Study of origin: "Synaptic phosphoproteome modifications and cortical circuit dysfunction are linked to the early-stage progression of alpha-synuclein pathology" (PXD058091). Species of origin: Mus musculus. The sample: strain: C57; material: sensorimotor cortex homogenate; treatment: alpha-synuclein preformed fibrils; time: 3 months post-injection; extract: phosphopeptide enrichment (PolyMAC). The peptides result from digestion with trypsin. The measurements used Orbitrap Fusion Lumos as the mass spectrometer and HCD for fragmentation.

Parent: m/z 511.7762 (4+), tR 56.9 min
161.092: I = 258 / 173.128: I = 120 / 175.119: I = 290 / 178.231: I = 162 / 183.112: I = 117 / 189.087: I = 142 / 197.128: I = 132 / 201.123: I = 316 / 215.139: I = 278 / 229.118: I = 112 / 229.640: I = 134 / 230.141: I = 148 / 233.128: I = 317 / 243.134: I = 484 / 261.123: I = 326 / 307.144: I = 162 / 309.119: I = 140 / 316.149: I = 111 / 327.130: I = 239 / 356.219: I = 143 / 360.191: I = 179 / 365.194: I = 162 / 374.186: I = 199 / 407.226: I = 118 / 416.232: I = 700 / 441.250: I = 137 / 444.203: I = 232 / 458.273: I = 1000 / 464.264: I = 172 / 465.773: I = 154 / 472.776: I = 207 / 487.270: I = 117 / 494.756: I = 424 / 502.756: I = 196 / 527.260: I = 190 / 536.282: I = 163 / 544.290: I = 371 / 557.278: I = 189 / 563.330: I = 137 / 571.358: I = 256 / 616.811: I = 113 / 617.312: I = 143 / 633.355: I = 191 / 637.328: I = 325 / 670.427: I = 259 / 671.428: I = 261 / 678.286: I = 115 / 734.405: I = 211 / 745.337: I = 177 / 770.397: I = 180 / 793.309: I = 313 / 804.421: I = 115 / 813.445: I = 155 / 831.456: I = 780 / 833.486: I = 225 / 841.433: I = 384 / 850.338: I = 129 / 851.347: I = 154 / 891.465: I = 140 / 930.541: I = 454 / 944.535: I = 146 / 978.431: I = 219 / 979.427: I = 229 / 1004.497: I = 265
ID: ESQISAEIELLPTN[+0.9840]DKKK [0.75] or something unlisted [0.25]
Measured neutral mass: 2043.076 Da
Annotated peaks: 189.087: a2, 327.130: b3-H2O, 356.219: int(IEL), 407.226: y7-H2O²⁺, 416.232: y7²⁺, 464.264: y8-NH3²⁺, 472.776: y8²⁺, 633.355: y5, 734.405: y6, 745.337: b7, 813.445: y7-H2O, 831.456: y7, 944.535: y8